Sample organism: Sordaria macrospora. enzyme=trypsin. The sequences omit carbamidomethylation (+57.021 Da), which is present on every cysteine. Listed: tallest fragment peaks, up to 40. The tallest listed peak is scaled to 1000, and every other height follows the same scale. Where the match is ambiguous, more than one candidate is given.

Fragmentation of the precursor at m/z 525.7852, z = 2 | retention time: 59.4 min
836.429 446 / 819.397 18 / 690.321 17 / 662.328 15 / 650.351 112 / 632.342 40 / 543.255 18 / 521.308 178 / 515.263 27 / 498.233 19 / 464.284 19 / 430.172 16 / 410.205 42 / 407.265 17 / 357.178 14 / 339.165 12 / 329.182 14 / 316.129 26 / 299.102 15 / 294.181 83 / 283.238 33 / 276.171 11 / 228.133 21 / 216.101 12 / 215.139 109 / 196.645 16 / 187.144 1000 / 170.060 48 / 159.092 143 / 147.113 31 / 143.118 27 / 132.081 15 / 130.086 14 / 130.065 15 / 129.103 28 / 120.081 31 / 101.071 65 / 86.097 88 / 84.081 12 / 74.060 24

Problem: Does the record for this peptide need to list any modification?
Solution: The answer is no.

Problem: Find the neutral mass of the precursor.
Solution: Using (m/z − 1.00728) × 2, the mass is 1049.556 Da.

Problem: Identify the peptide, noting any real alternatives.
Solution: TIWEGGLFK (high, 99%)

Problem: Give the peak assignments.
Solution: 147.113 = y1, 294.181 = y2, 407.265 = y3, 464.284 = y4, 521.308 = y5, 650.351 = y6, 836.429 = y7, 215.139 = b2, 129.103 = y1-H2O, 130.086 = y1-NH3, 276.171 = y2-H2O, 632.342 = y6-H2O, 819.397 = y7-NH3, 410.205 = y7-NH3^2, 74.060 = a1, 187.144 = a2, 228.133 = internal GGL, 316.129 = internal WE, 357.178 = internal EGGL, 430.172 = internal WEGG, 84.081 = imm(K-NH3), 86.097 = imm(L/I), 120.081 = imm(F), 159.092 = imm(W)